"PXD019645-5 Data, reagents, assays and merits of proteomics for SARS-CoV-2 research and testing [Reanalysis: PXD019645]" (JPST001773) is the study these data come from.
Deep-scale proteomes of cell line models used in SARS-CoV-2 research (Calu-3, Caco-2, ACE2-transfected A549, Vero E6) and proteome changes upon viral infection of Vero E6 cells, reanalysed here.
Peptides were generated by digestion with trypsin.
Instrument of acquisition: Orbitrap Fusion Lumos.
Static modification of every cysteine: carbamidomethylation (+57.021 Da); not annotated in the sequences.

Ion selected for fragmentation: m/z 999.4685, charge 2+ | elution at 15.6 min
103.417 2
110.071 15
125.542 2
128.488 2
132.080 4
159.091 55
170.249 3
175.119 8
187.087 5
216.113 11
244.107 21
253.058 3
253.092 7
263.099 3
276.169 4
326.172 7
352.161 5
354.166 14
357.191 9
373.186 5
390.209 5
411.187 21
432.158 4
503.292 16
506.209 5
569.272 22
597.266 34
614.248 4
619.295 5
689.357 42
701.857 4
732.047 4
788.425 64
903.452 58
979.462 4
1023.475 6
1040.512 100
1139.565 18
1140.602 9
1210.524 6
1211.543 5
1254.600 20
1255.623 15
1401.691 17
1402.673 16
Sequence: (-17.03)-QEIGWFDVHDVGELNTR (confidence 0.99)
Modifications: cyclisation to pyroglutamate on the N-terminus | Calculated monoisotopic mass: 1996.9279 Da | Precursor mass error: -2.7 ppm | Cleavages seen: 12 of 16 | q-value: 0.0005 | Precursor neutral mass: 1996.922 Da
Assignments: [(1040.512, "y9"), (788.425, "y7"), (903.452, "y8"), (159.091, "imm W"), (689.357, "y6"), (597.266, "b5"), (569.272, "a5"), (244.107, "int. GW"), (411.187, "b4"), (1254.600, "y11"), (503.292, "y4"), (110.071, "imm H"), (354.166, "b3"), (216.113, "int. GW-CO"), (357.191, "int. IGW"), (175.119, "y1"), (326.172, "a3"), (253.092, "int. HD"), (1023.475, "y9-NH3"), (1210.524, "b10"), (373.186, "y3-NH3"), (619.295, "y11-NH3^2"), (352.161, "int. DVH"), (390.209, "y3"), (276.169, "y2")]